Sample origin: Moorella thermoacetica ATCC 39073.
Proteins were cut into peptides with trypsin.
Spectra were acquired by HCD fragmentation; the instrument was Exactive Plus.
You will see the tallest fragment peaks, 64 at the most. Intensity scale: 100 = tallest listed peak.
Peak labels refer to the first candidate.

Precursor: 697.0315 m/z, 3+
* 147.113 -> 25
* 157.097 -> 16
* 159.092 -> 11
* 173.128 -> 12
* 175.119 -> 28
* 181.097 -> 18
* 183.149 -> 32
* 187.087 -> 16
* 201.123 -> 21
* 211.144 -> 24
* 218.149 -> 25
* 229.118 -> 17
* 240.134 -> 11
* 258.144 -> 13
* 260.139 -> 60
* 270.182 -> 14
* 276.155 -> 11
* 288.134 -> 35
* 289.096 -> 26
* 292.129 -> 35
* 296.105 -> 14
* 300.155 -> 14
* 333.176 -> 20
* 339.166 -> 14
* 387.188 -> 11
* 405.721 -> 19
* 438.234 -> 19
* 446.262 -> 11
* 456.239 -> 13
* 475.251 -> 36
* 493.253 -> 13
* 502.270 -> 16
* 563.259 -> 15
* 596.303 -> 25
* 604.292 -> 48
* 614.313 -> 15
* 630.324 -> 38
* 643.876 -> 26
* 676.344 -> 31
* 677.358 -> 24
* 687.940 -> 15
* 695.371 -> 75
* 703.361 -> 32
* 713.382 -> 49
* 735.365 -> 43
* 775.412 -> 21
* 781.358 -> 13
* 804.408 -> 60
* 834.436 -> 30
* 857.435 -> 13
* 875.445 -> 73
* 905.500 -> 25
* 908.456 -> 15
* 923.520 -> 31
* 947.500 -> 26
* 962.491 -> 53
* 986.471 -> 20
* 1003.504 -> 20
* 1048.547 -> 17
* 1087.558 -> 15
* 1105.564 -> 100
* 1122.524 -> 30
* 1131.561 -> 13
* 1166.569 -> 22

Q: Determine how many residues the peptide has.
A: 20 residues.

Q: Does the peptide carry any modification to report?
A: Nope.

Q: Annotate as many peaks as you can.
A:
- y1 +K, 147.113
- y2 +E, 276.155
- y4 +AQ, 475.251
- y5 +E, 604.292
- y6 +V, 703.361
- y7 +T, 804.408
- y8 +A, 875.445
- y9 +Q, 1003.504
- y10 +Y, 1166.569
- b7, 614.313
- b8 +V, 713.382
- b10 +PI, 923.520
- y2-H2O, 258.144
- y3-NH3, 387.188
- y8-H2O, 857.435
- y9-NH3, 986.471
- y9-H2O++, 493.253
- b4-H2O, 339.166
- b7-H2O, 596.303
- b8-H2O, 695.371
- b10-H2O, 905.500
- a2, 157.097
- TV-CO internal, 173.128
- PI-CO internal, 183.149
- TV internal, 201.123
- PI internal, 211.144
- VE internal, 229.118
- YQ internal, 292.129
- VEA internal, 300.155

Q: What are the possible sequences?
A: SPATVGTVPIYQATVEAQEK [0.99]

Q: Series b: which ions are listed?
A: b7, b8 and b10.

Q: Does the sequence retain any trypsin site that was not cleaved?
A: Missed cleavages: none.

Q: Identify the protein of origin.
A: Phosphomethylpyrimidine synthase (thiC, Q2RIM5), residues 114 to 133.

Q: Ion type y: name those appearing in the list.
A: y1, y2, y4, y5, y6, y7, y8, y9 and y10.